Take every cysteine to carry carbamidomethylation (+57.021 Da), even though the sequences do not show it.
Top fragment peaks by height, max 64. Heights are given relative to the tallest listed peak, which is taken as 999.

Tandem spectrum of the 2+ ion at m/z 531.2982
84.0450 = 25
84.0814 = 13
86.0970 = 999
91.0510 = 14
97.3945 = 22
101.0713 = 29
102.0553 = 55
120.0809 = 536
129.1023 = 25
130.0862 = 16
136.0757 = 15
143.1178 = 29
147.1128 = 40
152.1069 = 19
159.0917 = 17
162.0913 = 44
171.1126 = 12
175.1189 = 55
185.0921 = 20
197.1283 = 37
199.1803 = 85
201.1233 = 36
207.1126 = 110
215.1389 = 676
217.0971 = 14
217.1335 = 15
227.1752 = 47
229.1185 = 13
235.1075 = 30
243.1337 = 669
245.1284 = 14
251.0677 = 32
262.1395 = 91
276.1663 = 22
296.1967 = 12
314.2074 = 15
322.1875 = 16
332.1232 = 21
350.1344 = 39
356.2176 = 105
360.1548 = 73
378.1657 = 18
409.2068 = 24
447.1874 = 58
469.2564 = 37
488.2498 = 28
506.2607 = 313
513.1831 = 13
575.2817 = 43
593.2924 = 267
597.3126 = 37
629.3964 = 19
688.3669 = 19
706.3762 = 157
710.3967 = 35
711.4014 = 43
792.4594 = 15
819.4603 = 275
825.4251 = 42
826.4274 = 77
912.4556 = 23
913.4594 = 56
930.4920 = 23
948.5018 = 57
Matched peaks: 147.1128 = y1 +K, 262.1395 = y2 +D, 409.2068 = y3 +F, 506.2607 = y4 +P, 593.2924 = y5 +S, 706.3762 = y6 +L, 819.4603 = y7 +L, 948.5018 = y8 +Q[+0.9840], 243.1337 = b2 +LQ[+0.9840], 356.2176 = b3 +L, 129.1023 = y1-H2O, 130.0862 = y1-NH3, 488.2498 = y4-H2O, 575.2817 = y5-H2O, 688.3669 = y6-H2O, 930.4920 = y8-H2O, 215.1389 = a2, 185.0921 = int(SP), 199.1803 = int(LL-CO), 201.1233 = int(LS), 217.1335 = int(PF-CO), 227.1752 = int(LL), 245.1284 = int(PF), 296.1967 = int(LLS-H2O), 314.2074 = int(LLS), 360.1548 = int(PFD), 447.1874 = int(SPFD), 84.0814 = immonium K-NH3, 86.0970 = immonium L/I, 120.0809 = immonium F
Best candidate: LQ[+0.9840]LLSPFDK (0.99)
Modifications: deamidation on Q2 | Theoretical neutral mass: 1060.5805 Da | Mass error: +1.3 ppm | Matched intensity: 81% | Cleavages seen: 8 of 8 | Species: Porites lobata | Order not fixed by the main ion series: none

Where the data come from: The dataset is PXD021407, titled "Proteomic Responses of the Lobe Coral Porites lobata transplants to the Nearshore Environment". organism=Porites lobata. Sample conditions: material: coral fragment; extract: host S9 post-mitochondrial protein fraction, tryptic digest. Digested with trypsin. MS/MS on Q Exactive, fragmentation by HCD.